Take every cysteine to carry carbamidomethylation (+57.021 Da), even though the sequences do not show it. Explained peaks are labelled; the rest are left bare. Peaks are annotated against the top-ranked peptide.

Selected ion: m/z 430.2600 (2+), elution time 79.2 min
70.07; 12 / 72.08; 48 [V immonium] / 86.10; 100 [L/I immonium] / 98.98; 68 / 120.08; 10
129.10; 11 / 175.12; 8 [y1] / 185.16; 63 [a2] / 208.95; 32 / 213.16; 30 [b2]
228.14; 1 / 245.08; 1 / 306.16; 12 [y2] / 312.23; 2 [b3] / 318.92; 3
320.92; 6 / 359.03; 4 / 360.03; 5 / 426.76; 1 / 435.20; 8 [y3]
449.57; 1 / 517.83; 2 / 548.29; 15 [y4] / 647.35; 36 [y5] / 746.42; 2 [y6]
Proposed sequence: LVVLEMR, fairly confident
PTMs: none
Elemental formula: C38H70N10O10S
Monoisotopic mass: 858.4997 Da
Precursor error: +6.7 ppm
Share of listed intensity explained: 67%
Bond coverage: 6 of 6
From protein: Proteasome activator complex subunit 3 (psme-3, Q95PZ7)
Location: 213-219
Protein's organism: Caenorhabditis elegans
Neutral mass: 858.505 Da
Order not shown by the fragments: none

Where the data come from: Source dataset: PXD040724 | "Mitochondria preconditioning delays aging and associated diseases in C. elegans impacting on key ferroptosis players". This sample is of Caenorhabditis elegans origin. Sample details: material: whole worms; extract: tryptic digest of worm lysate. The protein sample was treated with trypsin for digestion. Measured on Q Exactive.